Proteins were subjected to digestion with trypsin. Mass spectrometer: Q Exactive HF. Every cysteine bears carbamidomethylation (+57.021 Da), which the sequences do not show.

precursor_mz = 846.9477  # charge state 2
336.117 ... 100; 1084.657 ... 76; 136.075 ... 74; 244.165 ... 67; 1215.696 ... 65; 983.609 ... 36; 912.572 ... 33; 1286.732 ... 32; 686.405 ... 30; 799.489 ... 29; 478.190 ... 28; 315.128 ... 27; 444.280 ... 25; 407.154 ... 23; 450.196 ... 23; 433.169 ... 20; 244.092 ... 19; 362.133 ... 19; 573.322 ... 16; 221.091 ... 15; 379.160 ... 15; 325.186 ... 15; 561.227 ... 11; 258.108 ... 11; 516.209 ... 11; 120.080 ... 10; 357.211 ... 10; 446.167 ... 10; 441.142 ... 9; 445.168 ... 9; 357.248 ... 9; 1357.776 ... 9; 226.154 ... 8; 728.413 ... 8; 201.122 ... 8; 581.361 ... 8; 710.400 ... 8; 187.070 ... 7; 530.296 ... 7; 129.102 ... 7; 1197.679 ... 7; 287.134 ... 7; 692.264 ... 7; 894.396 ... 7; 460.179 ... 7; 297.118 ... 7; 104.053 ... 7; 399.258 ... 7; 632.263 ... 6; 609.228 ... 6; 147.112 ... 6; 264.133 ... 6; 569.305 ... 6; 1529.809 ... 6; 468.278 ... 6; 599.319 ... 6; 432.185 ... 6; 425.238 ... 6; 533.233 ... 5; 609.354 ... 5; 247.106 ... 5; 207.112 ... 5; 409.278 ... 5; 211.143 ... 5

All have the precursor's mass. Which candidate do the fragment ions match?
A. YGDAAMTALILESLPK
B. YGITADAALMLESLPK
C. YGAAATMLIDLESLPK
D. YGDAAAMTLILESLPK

A fits best.

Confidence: 0.99
Peak labels:
b3: 336.117
y10: 1084.657
Y immonium: 136.075
y2: 244.165
y11: 1215.696
y9: 983.609
y8: 912.572
y12: 1286.732
y6: 686.405
y7: 799.489
b5: 478.190
internal-GDAA: 315.128
y4: 444.280
b4: 407.154
a5: 450.196
internal-GDA: 244.092
y5: 573.322
b2: 221.091
a4: 379.160
internal-DAA: 258.108
y3: 357.248
y13: 1357.776
y2-H2O: 226.154
internal-SL: 201.122
internal-DA: 187.070
y1-H2O: 129.102
y11-H2O: 1197.679
b7-H2O: 692.264
b9: 894.396
b5-H2O: 460.179
M immonium: 104.053
internal-TALI: 399.258
b6: 609.228
y1: 147.112
y15: 1529.809
internal-LP: 211.143